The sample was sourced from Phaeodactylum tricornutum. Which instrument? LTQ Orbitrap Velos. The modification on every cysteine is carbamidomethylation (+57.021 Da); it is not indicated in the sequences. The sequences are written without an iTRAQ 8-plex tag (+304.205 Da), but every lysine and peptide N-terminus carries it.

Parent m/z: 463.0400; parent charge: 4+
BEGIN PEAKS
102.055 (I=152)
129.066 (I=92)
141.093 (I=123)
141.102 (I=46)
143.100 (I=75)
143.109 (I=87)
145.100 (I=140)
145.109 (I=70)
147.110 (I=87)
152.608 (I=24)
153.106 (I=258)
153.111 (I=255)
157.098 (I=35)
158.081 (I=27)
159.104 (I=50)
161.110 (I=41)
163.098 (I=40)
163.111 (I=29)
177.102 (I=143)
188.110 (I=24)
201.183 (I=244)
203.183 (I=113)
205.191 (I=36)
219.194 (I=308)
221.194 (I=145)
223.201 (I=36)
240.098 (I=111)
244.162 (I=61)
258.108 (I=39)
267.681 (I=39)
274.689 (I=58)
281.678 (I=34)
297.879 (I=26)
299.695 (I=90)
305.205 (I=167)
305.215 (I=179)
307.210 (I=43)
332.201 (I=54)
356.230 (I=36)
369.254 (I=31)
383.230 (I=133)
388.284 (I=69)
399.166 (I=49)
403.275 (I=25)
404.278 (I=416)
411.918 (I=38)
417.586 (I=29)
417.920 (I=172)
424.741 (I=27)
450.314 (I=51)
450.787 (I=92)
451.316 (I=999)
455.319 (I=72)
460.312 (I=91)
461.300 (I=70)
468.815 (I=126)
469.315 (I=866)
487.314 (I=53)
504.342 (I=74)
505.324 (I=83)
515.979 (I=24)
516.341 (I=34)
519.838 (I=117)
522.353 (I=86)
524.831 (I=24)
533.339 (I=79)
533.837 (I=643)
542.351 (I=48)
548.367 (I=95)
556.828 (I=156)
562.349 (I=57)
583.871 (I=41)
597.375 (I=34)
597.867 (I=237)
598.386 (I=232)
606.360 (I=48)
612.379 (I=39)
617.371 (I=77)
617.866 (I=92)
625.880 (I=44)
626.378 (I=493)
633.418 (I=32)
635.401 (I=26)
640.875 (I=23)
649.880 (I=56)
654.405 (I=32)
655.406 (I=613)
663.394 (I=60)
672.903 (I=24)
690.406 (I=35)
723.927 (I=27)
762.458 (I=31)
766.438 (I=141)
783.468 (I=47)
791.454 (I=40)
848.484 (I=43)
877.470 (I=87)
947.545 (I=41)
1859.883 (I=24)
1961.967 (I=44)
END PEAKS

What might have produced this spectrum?
VTKEQGFK
Conf.: 99%
Also possible: n/a

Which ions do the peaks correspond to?
imm. E: 102.055
internal EQ-H2O: 240.098
internal EQ: 258.108
y2++: 299.695
intact tag: 305.215
b1: 404.278
y1: 451.316
b3-H2O++: 460.312
b3++: 469.315
b2-H2O: 487.314
b2: 505.324
b4-H2O++: 524.831
b4++: 533.837
internal KE: 562.349
b5++: 597.867
y2: 598.386
b6-H2O++: 617.371
b6-NH3++: 617.866
b6++: 626.378
y3: 655.406
internal TKE: 663.394
y6++: 672.903
internal KEQ: 690.406
y4-NH3: 766.438
y4: 783.468
internal TKEQ: 791.454